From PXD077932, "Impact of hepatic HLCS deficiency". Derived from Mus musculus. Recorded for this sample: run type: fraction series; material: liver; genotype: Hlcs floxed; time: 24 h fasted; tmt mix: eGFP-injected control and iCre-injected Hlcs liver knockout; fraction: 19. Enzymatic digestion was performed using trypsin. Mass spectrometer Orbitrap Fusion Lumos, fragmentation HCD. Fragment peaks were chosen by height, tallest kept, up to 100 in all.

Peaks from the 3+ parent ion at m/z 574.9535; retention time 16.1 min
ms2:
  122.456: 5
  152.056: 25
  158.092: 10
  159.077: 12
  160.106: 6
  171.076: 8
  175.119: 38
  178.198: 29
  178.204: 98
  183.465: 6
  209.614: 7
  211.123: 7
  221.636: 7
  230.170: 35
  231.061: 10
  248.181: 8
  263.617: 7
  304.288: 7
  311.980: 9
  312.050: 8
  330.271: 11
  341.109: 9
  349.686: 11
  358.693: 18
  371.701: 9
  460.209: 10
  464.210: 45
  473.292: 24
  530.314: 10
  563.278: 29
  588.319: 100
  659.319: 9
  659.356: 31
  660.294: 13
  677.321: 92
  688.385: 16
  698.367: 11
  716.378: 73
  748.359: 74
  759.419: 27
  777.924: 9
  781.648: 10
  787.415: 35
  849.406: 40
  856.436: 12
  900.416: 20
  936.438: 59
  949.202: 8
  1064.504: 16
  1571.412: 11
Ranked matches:
  K[TMT6plex]DDAGASTANVSSDR (medium, 80%)
  [TMT6plex]-KDDAGASTANVSSDR (very low, 20%)
Organism: Mus musculus
Marked peaks under the best match: 175.119 y1, 464.210 y4, 563.278 y5, 677.321 y6, 748.359 y7, 849.406 y8, 936.438 y9, 1064.504 y11, 473.292 b2, 588.319 b3, 659.356 b4, 716.378 b5, 358.693 b5 2+, 787.415 b6, 158.092 y1-NH3, 660.294 y6-NH3, 460.209 y9-NH3 2+, 698.367 b5-H2O, 349.686 b5-H2O 2+, 856.436 b7-H2O, 330.271 a1, 688.385 a5, 759.419 a6, 159.077 internal AS, 231.061 internal DD, 230.170 whole tag